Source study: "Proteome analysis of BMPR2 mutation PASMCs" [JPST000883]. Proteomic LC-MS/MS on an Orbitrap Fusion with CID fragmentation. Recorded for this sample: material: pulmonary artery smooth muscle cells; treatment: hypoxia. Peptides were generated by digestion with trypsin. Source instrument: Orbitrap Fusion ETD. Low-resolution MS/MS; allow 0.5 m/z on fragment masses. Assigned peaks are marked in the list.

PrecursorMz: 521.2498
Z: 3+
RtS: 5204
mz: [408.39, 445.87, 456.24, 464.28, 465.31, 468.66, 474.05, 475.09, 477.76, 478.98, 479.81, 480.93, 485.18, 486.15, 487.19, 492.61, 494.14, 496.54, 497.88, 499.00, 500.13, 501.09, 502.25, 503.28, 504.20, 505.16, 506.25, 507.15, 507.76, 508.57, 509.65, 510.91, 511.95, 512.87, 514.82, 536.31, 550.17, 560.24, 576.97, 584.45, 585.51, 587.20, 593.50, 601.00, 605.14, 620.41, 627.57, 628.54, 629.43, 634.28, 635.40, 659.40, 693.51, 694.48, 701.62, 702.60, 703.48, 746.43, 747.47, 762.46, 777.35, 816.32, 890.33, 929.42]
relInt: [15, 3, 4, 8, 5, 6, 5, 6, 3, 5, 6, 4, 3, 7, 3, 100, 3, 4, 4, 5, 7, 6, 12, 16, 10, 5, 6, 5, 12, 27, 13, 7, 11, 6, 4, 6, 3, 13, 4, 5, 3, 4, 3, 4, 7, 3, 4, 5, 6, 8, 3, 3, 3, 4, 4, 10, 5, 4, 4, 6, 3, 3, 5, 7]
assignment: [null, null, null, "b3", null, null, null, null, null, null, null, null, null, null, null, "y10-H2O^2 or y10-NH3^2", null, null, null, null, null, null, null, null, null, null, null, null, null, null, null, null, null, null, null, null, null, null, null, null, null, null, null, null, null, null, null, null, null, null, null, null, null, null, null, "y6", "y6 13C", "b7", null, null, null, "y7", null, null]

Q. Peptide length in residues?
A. Its length is 14 residues.

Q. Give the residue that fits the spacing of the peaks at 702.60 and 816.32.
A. gap=113.72; residue=asparagine (N); residue mass=114.04

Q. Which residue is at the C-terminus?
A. Arginine, R.

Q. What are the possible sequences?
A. FRC[Carbamidomethyl]PAGGNPTPTMR
Est. probability: 90%
Other candidates: none found

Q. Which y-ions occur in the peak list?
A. y6 and y7.

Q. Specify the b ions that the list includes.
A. b3 and b7.